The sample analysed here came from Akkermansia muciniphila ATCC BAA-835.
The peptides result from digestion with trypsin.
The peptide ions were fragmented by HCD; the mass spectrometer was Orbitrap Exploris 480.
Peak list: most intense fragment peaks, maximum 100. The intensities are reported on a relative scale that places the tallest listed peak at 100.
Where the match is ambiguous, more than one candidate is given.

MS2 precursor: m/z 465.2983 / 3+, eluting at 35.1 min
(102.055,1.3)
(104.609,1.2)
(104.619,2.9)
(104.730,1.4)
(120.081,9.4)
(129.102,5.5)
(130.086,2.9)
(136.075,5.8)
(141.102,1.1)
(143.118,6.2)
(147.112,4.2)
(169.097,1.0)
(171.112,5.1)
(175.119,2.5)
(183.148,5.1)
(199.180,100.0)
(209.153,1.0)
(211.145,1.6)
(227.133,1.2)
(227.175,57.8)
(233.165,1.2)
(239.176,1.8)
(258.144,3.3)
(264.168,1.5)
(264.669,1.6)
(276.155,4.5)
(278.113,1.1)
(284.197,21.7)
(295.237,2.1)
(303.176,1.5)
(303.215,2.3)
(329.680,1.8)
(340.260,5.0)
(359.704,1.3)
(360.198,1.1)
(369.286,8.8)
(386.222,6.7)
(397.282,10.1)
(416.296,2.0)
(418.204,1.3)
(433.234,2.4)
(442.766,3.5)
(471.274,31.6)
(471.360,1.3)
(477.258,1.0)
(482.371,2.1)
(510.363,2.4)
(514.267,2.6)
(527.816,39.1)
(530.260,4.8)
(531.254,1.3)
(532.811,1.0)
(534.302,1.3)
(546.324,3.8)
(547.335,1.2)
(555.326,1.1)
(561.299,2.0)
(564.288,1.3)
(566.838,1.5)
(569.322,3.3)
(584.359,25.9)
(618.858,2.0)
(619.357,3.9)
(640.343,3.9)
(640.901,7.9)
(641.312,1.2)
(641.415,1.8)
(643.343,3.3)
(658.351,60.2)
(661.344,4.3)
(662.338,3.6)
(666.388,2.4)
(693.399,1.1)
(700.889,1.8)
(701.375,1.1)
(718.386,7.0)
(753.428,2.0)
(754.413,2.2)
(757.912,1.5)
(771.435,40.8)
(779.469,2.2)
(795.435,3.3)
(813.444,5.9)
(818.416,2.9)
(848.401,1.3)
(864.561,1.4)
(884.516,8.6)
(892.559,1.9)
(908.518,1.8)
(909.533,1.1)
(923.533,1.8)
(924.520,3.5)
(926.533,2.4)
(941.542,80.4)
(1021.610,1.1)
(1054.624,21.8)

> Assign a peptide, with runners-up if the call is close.
ILLLGILPREEK (high)

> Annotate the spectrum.
imm E (102.055); y1-H2O (129.102); y1-NH3 (130.086); internal LG-CO (143.118); y1 (147.112); internal LG (171.112); internal LP-CO (183.148); a2 (199.180); internal LP (211.145); b2 (227.175); y2-H2O (258.144); y2 (276.155); internal LLG (284.197); y5++ (329.680); b3 (340.260); y6++ (386.222); internal LLLG (397.282); y7++ (442.766); y8++ (471.274); a5 (482.371); b5 (510.363); y9++ (527.816); y4 (561.299); y10++ (584.359); y5-H2O (640.343); y11++ (640.901); y5 (658.351); y6-H2O (753.428); y6-NH3 (754.413); y6 (771.435); y7 (884.516); y8-H2O (923.533); y8-NH3 (924.520); y8 (941.542); y9 (1054.624)

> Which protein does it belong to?
Lipolytic protein G-D-S-L family (Amuc_1544, B2ULH8), residues 169 to 180.